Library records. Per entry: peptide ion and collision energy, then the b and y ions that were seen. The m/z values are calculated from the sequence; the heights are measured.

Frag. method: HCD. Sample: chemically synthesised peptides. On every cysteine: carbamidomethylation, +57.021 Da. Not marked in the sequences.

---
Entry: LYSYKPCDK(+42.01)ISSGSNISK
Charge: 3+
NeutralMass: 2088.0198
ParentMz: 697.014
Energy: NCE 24
ms2:
  - [234.145, 20, "y2"]
  - [277.155, 140, "b2"]
  - [364.187, 20, "b3"]
  - [599.284, 80, "b9++"]
  - [605.325, 40, "y6"]
  - [655.345, 20, "b5"]
  - [655.826, 20, "b10++"]
  - [692.357, 80, "y7"]
  - [717.848, 80, "y13++"]
  - [779.389, 310, "y8"]
  - [781.896, 80, "y14++"]
  - [863.427, 70, "y15++"]
  - [892.473, 60, "y9"]
  - [906.943, 999, "y16++"]
  - [988.475, 150, "y17++"]
  - [1197.561, 40, "b9"]
  - [1434.689, 50, "y13"]

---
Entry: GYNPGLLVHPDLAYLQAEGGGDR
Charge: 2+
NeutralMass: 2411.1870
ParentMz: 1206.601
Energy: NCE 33
ms2:
  - [175.119, 110, "y1"]
  - [221.092, 50, "b2"]
  - [335.135, 60, "b3"]
  - [404.189, 20, "y4"]
  - [461.210, 160, "y5"]
  - [489.209, 40, "b5"]
  - [590.253, 40, "y6"]
  - [602.293, 110, "b6"]
  - [661.290, 60, "y7"]
  - [715.377, 110, "b7"]
  - [789.349, 50, "y8"]
  - [799.882, 110, "y15++"]
  - [812.430, 10, "b15++"]
  - [814.446, 100, "b8"]
  - [902.433, 70, "y9"]
  - [905.958, 30, "y17++"]
  - [951.505, 160, "b9"]
  - [962.500, 20, "y18++"]
  - [1039.537, 210, "y20++"]
  - [1065.496, 100, "y10"]
  - [1096.558, 30, "y21++"]
  - [1136.533, 90, "y11"]
  - [1163.584, 20, "b11"]
  - [1249.617, 280, "y12"]
  - [1364.644, 110, "y13"]
  - [1461.697, 999, "y14"]
  - [1598.756, 370, "y15"]
  - [1623.853, 30, "b15"]
  - [1697.824, 130, "y16"]
  - [1810.908, 60, "y17"]

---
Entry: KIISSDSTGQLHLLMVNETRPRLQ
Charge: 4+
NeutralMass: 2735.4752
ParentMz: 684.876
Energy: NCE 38
ms2:
  - [147.076, 692, "y1"]
  - [242.186, 205, "b2"]
  - [260.160, 77, "y2"]
  - [355.270, 128, "b3"]
  - [385.735, 487, "y6++"]
  - [442.302, 51, "b4"]
  - [507.278, 51, "y8++"]
  - [513.314, 410, "y4"]
  - [536.300, 154, "y13+++"]
  - [556.812, 77, "y9++"]
  - [573.994, 51, "y14+++"]
  - [622.332, 333, "y10++"]
  - [634.336, 51, "b12++"]
  - [635.688, 128, "y16+++"]
  - [669.370, 51, "y17+++"]
  - [678.874, 820, "y11++"]
  - [690.878, 77, "b13++"]
  - [698.381, 77, "y18+++"]
  - [731.393, 77, "b7"]
  - [735.417, 871, "y12++"]
  - [736.723, 51, "y19+++"]
  - [765.734, 51, "y20+++"]
  - [770.463, 103, "y6"]
  - [794.745, 103, "y21+++"]
  - [803.946, 999, "y13++"]
  - [832.441, 51, "b8"]
  - [860.488, 436, "y14++"]
  - [889.463, 77, "b9"]
  - [924.517, 179, "y15++"]
  - [953.028, 410, "y16++"]
  - [1003.552, 256, "y17++"]
  - [1013.549, 51, "y8"]
  - [1017.521, 103, "b10"]
  - [1047.068, 231, "y18++"]
  - [1104.581, 77, "y19++"]
  - [1130.605, 103, "b11"]
  - [1148.097, 103, "y20++"]
  - [1191.613, 179, "y21++"]

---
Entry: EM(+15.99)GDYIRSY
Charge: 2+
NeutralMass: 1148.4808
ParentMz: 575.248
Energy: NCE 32
ms2:
  - [182.081, 110, "y1"]
  - [269.113, 70, "y2"]
  - [277.085, 50, "b2"]
  - [425.214, 450, "y3"]
  - [510.726, 20, "y8++"]
  - [538.298, 410, "y4"]
  - [701.362, 539, "y5"]
  - [816.389, 170, "y6"]
  - [873.410, 999, "y7"]
  - [1020.445, 10, "y8"]